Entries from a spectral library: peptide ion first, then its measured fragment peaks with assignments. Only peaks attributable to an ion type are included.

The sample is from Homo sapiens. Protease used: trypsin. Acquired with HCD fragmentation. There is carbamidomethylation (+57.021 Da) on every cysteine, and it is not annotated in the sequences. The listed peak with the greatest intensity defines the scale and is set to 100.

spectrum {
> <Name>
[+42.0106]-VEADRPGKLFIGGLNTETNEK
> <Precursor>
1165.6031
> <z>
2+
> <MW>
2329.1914
m/z	Abundance (%)	assignment
129.1024	2	y1-H2O
147.1131	2	y1
216.0988	2	int. NT
258.1444	2	y2-H2O
271.1296	3	b2
276.1555	4	y2
390.1985	13	y3
491.2462	30	y4
613.2947	30	b5
620.2909	8	y5
721.3384	11	y6
835.3824	9	y7
895.4653	11	b8
920.4922	4	b17^2
928.9997	3	y17-NH3^2
929.4990	3	y17-NH3^2+i
937.5102	47	y17^2
1005.4870	7	y9
1008.5475	13	b9
1028.0305	8	b19^2
1030.5518	14	y19^2
1062.5054	18	y10
1083.5511	3	b20-H2O^2
1084.0400	4	b20-NH3^2
1092.5529	37	b20^2
1095.0717	4	y20^2
1095.5703	9	y20^2+i
1155.6089	4	b10
1156.6027	49	precursor-H2O^2
1157.0957	100	precursor-NH3^2
1175.5881	8	y11
1240.7045	4	a11
1268.6931	14	b11
1322.6583	4	y12
1495.8347	3	b14
1609.8853	7	b15
1717.9152	7	y16
}
Probability correct: 0.99

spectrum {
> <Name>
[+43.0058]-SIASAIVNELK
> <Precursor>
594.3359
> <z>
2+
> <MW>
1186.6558
m/z	Abundance (%)	assignment
147.1128	9	y1
157.1335	4	int. IA-CO
159.0762	5	int. AS
185.1285	4	int. IA
214.1183	2	int. VN
216.1345	5	a2
226.0829	2	int. NE-H2O
226.1182	72	b2-H2O
244.0925	8	int. NE
244.1288	49	b2
254.1487	6	int. IAS-H2O
260.1964	13	y2
272.1601	13	int. IAS
315.1660	40	b3
343.1597	9	int. VNE
343.1984	3	int. IASA
357.1771	5	int. NEL
371.2289	9	y3-H2O
384.1876	20	b4-H2O
389.2402	8	y3
402.1982	4	b4
455.2250	18	b5-H2O
456.2445	9	int. IVNE
463.7711	2	y9-H2O^2
473.2348	5	b5
486.2554	5	y4-NH3
503.2815	30	y4
586.3184	8	b6
602.3502	44	y5
715.4330	45	y6
786.4714	43	y7
855.4921	5	y8-H2O
873.5029	100	y8
926.5329	11	y9-H2O
944.5389	73	y9
}
Probability correct: 0.99

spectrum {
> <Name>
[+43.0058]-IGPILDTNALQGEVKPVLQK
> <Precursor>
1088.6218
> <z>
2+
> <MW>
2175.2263
m/z	Abundance (%)	assignment
147.1125	5	y1
258.1438	14	y2-NH3
268.1643	23	int. GPI
275.1710	13	y2
287.1346	9	int. TNA
310.2116	4	int. PVL
311.1711	4	b3
381.2484	16	int. GPIL
388.2544	22	y3
396.2603	12	a4
424.2540	26	b4
439.2556	12	int. PILD
584.3762	94	y5
712.4718	35	y6
762.9382	12	y14^2
820.4467	9	y15^2
876.9963	17	y16^2
910.4927	10	a9
938.4983	10	b9
982.0604	12	y18^2
997.6037	55	y9
1001.5671	15	y19-H2O^2
1010.5745	100	y19^2
1080.1117	13	precursor-NH3^2
1108.6313	23	y10-NH3
1125.6627	34	y10
1238.7515	35	y11
1309.7794	22	y12
1423.8235	26	y13
1524.8799	25	y14
1639.9052	49	y15
1752.9779	28	y16
}
Probability correct: 0.99